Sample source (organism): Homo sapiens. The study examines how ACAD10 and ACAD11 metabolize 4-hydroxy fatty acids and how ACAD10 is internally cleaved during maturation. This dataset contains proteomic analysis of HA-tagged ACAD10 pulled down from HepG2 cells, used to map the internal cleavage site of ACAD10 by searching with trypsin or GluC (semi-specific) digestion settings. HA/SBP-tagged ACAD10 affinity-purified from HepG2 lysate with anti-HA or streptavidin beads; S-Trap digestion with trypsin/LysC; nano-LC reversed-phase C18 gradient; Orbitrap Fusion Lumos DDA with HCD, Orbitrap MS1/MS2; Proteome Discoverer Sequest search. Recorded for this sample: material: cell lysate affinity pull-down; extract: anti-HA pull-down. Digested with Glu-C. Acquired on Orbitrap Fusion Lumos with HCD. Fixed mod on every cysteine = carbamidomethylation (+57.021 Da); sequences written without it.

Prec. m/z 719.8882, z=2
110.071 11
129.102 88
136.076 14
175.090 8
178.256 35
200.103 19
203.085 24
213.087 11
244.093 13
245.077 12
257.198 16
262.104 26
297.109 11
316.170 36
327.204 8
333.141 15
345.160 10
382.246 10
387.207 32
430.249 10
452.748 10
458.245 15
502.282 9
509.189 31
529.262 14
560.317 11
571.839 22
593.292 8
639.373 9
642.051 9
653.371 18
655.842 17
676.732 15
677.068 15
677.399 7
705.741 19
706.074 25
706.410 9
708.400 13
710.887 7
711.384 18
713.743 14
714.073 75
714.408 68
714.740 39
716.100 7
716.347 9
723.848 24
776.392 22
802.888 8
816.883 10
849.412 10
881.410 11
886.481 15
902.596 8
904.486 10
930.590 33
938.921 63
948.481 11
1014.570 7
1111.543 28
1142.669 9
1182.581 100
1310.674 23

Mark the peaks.
| m/z | ion |
|---|---|
| 136.076 | Imm-Y |
| 257.198 | b2 |
| 297.109 | y2 |
| 509.189 | y4 |
| 571.839 | b10++ |
| 653.371 | b11++ |
| 655.842 | y11++ |
| 710.887 | parent-H2O++ |
| 849.412 | y7 |
| 902.596 | a8 |
| 930.590 | b8 |
| 948.481 | y8 |
| 1111.543 | y9 |
| 1142.669 | b10 |
| 1182.581 | y10 |
| 1310.674 | y11 |

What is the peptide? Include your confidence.
KKAYVRLAPDYD
Probability correct: 99%
Also possible: none found

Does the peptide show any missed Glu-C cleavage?
No, none.